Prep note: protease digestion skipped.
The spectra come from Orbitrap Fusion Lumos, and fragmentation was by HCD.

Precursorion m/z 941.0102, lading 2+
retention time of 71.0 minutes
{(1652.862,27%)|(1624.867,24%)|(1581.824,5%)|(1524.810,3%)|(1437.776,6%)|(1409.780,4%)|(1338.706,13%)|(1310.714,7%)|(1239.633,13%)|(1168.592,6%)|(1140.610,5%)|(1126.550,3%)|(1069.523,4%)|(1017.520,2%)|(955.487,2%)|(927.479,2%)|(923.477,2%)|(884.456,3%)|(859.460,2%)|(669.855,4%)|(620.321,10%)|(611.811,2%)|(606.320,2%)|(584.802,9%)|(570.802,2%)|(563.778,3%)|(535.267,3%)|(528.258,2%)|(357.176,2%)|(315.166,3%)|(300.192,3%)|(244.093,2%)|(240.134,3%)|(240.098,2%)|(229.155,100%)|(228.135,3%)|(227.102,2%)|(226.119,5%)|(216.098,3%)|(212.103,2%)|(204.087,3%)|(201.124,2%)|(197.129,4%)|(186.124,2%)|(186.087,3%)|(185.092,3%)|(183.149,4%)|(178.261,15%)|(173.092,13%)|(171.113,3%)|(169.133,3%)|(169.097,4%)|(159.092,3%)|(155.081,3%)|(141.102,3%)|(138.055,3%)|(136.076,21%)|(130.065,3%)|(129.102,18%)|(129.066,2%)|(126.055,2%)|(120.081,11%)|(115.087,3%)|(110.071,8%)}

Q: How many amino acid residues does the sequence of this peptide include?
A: Its length is 18 residues.

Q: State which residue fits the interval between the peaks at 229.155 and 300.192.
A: Observed 71.037, residue mass 71.037, matched to alanine (A).

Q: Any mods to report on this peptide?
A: No reportable modification.

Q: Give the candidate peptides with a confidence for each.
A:
- LNEEEIRANVAVVSGAPL 99%

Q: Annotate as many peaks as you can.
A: 129.07 GA internal; 141.10 AP-CO internal; 169.10 AP internal; 171.11 VA internal; 186.09 AN internal; 216.10 SGA internal; 226.12 GAP internal; 228.14 b2; 229.16 y2; 244.09 NE internal; 300.19 y3; 315.17 VSGA internal; 357.18 b3; 535.27 b9^2; 584.80 b10^2; 611.81 b11-NH3^2; 620.32 b11^2; 669.86 b12^2; 884.46 b7; 955.49 b8; 1069.52 b9; 1140.61 a10; 1168.59 b10; 1239.63 b11; 1310.71 a12; 1338.71 b12; 1409.78 a13; 1437.78 b13; 1524.81 b14; 1581.82 b15; 1624.87 a16; 1652.86 b16

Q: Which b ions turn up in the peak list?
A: b2, b3, b7, b8, b9, b10, b11, b12, b13, b14, b15 and b16.

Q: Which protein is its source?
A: Syntenin-1 (SDCBP, O00560), residues 61 to 78.